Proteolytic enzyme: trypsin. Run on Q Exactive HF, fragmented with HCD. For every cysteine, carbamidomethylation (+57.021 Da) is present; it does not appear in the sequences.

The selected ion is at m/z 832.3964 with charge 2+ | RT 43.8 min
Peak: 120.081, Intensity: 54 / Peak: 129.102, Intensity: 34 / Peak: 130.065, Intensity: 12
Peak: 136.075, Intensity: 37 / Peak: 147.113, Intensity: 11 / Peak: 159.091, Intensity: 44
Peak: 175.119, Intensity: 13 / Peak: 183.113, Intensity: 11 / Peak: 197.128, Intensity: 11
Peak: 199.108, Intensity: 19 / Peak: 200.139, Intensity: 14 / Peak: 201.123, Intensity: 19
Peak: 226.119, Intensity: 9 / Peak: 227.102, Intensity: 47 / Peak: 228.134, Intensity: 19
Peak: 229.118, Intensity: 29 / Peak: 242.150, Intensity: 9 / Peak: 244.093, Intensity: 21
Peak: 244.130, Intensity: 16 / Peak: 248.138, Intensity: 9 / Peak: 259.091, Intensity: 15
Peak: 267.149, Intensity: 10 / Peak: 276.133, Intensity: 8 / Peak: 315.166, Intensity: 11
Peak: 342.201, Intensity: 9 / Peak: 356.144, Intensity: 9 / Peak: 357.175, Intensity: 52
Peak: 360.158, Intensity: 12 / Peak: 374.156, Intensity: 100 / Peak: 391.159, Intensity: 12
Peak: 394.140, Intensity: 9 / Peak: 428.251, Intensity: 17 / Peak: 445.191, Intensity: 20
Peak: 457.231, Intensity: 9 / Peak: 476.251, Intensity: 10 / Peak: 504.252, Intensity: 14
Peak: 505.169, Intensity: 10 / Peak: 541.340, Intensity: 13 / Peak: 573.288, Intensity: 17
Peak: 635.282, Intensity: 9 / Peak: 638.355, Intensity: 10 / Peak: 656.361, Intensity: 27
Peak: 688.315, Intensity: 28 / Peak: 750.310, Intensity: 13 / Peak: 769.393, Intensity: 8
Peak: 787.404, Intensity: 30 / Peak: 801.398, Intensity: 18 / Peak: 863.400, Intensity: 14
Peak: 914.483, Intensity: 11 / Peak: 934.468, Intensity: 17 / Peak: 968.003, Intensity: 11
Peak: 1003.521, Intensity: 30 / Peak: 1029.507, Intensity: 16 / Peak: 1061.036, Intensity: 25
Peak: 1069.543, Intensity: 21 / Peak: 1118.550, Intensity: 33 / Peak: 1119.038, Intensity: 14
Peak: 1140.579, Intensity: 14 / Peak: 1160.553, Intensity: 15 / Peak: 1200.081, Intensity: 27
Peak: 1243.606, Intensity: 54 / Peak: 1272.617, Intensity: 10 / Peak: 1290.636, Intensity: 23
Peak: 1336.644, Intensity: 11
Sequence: LDQFMDLIDKAPEE, 0.99
Modified residues: none
Molecular formula: C73H114N16O26S
Calculated monoisotopic mass: 1662.7811 Da
Precursor error: -1.7 ppm
Explained intensity: 43%
Backbone bonds with an ion: 10 of 13
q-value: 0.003
Neutral mass: 1662.778 Da
Termini: one end was not made by the enzyme
Stretches of unproven order: L1-D2, P12-E14
Peaks accounted for:
y3	374.16
imm F	120.08
b3	357.18
b2	229.12
y6	688.32
b11	1290.64
y4	445.19
a2	201.12
y7	801.40
int(IDKA)	428.25
y5	573.29
y9	1029.51
y10	1160.55
y2-H2O	259.09
b7	863.40
b6	750.31
int(MDL)	360.16
int(DQF)	391.16
y8	914.48
int(DKA)	315.17
b11-H2O	1272.62
b5	635.28
y3-H2O	356.14
int(FMD)	394.14
int(DLI)	342.20
int(DLID)	457.23